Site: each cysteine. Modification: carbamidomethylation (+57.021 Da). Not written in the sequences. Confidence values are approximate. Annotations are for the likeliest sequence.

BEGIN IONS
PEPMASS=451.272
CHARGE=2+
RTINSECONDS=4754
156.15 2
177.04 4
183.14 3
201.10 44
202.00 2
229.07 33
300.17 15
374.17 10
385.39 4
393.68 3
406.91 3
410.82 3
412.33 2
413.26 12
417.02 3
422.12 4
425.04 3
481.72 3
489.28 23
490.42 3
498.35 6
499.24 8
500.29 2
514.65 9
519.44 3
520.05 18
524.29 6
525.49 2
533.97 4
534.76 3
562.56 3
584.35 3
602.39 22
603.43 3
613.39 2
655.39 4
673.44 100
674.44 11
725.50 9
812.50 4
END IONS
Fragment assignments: 673.44 = y7 | 201.10 = a2 | 229.07 = b2 | 489.28 = y5 | 602.39 = y6 | 300.17 = b3 | 413.26 = b4 | 674.44 = y7 13C | 725.50 = b7 | 524.29 = b5-NH3 | 177.04 = y2 | 812.50 = b8 | 655.39 = y7-H2O | 603.43 = y6 13C | 490.42 = y5 13C
Top candidate: DIAIKALSA - 99%
Calculated mass: 900.5280 Da
Bond coverage: 5 of 8
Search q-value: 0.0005
Protein match: Inclusion body clearance protein IML2 (SPBC83.16c, O94699)
Protein positions: 71-79
Species: Schizosaccharomyces pombe
Stretches of unproven order: D1-I2, K5-L7

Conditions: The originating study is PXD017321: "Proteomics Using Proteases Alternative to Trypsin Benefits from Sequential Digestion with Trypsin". The sample comes from Schizosaccharomyces pombe OY26. Recorded for this sample: strain: oy26; material: whole cell lysate; extract: in-gel digest with AspN. The proteins had been digested by Asp-N. Data were collected with CID fragmentation on LTQ Orbitrap Elite. Fragment masses are of low resolution, good to about 0.5 m/z.